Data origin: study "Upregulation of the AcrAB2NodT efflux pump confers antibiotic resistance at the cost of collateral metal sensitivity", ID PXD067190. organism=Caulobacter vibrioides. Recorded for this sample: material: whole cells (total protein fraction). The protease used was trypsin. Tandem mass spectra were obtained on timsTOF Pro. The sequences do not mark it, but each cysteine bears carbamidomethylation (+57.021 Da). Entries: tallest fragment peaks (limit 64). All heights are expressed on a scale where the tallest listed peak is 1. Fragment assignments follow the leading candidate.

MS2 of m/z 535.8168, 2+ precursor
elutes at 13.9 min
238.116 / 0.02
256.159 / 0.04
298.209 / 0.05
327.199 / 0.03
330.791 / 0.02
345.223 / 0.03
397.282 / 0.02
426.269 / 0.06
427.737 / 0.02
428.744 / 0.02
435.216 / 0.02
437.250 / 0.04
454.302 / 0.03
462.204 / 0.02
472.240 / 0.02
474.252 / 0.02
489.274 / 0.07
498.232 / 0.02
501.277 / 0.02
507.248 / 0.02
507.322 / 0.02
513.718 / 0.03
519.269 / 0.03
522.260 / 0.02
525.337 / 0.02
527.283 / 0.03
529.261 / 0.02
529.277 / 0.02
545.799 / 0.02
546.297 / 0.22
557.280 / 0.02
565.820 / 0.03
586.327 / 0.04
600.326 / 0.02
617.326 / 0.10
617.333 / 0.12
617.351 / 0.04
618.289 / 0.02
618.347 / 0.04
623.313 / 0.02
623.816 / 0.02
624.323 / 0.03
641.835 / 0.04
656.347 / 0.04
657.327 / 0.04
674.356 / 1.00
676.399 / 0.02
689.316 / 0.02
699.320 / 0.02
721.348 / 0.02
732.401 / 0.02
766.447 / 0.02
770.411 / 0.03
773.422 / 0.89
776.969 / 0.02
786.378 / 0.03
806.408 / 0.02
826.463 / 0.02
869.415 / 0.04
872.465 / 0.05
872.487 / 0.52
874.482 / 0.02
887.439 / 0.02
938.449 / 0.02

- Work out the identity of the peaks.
  298.209 is b3, 327.199 is internal VVGA, 345.223 is y3, 397.282 is b4, 454.302 is b5, 489.274 is y5, 507.322 is b6-H2O, 525.337 is b6, 546.297 is y6, 617.333 is y7, 656.347 is y8-H2O, 657.327 is y8-NH3, 674.356 is y8, 773.422 is y9, 872.487 is y10

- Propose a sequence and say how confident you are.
  VVVVGAGGSGLR
Chance of being right: 99%